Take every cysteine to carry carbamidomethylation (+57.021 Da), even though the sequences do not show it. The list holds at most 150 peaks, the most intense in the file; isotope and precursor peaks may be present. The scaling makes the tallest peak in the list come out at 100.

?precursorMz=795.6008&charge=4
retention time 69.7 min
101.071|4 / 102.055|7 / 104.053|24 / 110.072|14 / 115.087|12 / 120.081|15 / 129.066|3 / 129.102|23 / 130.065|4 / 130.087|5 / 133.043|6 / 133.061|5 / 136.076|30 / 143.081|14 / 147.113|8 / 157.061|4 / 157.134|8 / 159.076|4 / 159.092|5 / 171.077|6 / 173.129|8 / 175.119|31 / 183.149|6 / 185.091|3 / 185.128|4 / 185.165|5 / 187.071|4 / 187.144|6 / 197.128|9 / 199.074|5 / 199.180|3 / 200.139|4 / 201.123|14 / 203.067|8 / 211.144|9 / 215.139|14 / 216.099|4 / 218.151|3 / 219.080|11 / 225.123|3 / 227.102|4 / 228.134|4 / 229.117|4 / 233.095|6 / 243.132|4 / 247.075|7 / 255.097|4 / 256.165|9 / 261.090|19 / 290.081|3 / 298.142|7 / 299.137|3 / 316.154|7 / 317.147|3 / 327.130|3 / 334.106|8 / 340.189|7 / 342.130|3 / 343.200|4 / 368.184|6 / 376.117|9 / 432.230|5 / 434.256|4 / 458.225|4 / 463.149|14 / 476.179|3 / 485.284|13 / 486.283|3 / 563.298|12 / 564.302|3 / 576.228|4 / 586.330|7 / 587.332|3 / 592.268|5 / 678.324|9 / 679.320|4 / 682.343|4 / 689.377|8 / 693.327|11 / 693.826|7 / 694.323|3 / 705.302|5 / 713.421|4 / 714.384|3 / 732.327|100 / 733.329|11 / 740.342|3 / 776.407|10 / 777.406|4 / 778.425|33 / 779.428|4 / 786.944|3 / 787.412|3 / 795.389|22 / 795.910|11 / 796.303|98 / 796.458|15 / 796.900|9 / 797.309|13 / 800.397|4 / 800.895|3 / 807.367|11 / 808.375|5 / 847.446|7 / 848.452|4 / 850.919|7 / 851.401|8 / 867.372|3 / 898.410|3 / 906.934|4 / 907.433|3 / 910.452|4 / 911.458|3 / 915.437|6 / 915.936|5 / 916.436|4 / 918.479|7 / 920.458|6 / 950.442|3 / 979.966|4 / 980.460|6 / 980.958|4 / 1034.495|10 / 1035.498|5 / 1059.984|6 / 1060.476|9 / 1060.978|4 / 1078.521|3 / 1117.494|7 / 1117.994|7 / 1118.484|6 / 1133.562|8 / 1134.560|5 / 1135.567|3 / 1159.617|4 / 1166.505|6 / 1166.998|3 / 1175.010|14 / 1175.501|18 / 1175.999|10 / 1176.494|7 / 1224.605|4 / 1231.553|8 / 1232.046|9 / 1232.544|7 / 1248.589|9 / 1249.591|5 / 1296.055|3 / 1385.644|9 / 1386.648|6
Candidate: AAISDMEIDDCEETTLHDVNIEDEMKR - secure
Mods: only the fixed ones | Elemental formula: C128H207N35O53S3 | Intensity explained: 37% | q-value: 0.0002 | Organism: Arabidopsis thaliana | Measured neutral mass: 3178.374 Da | Residues whose order the peaks leave open: T15-L16, M25-K26
Identified fragments:
| m/z | ion |
|---|---|
| 102.055 | E immonium |
| 104.053 | M immonium |
| 110.072 | H immonium |
| 115.087 | a2 |
| 133.043 | C(cam) immonium |
| 143.081 | b2 |
| 175.119 | y1 |
| 256.165 | b3 |
| 298.142 | internal ISD-H2O |
| 316.154 | internal ISD |
| 334.106 | internal SDM |
| 343.200 | b4 |
| 376.117 | internal DME |
| 434.256 | y3 |
| 458.225 | b5 |
| 463.149 | internal SDME |
| 563.298 | y4 |
| 564.302 | y4 iso1 |
| 678.324 | y5 |
| 693.327 | y11^2 |
| 693.826 | y11^2 iso1 |
| 694.323 | y11^2 iso2 |
| 800.397 | y13^2 |
| 800.895 | y13^2 iso1 |
| 807.367 | y6 |
| 808.375 | y6 iso1 |
| 850.919 | y14^2 |
| 906.934 | y15-NH3^2 |
| 907.433 | y15-NH3^2 iso1 |
| 915.437 | y15^2 |
| 915.936 | y15^2 iso1 |
| 916.436 | y15^2 iso2 |
| 920.458 | y7 |
| 979.966 | y16^2 |
| 980.460 | y16^2 iso1 |
| 980.958 | y16^2 iso2 |
| 1034.495 | y8 |
| 1035.498 | y8 iso1 |
| 1059.984 | y17^2 |
| 1060.476 | y17^2 iso1 |
| 1060.978 | y17^2 iso2 |
| 1117.494 | y18^2 |
| 1117.994 | y18^2 iso1 |
| 1133.562 | y9 |
| 1134.560 | y9 iso1 |
| 1135.567 | y9 iso2 |
| 1166.505 | y19-NH3^2 |
| 1166.998 | y19-NH3^2 iso1 |
| 1175.010 | y19^2 |
| 1175.501 | y19^2 iso1 |
| 1175.999 | y19^2 iso2 |
| 1176.494 | y19^2 iso3 |
| 1231.553 | y20^2 |
| 1232.046 | y20^2 iso1 |
| 1232.544 | y20^2 iso2 |
| 1248.589 | y10 |
| 1249.591 | y10 iso1 |
| 1296.055 | y21^2 |
| 1385.644 | y11 |
| 1386.648 | y11 iso1 |

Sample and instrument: Derived from Arabidopsis thaliana. Digest: trypsin. Recorded with HCD fragmentation (instrument: Q Exactive HF-X).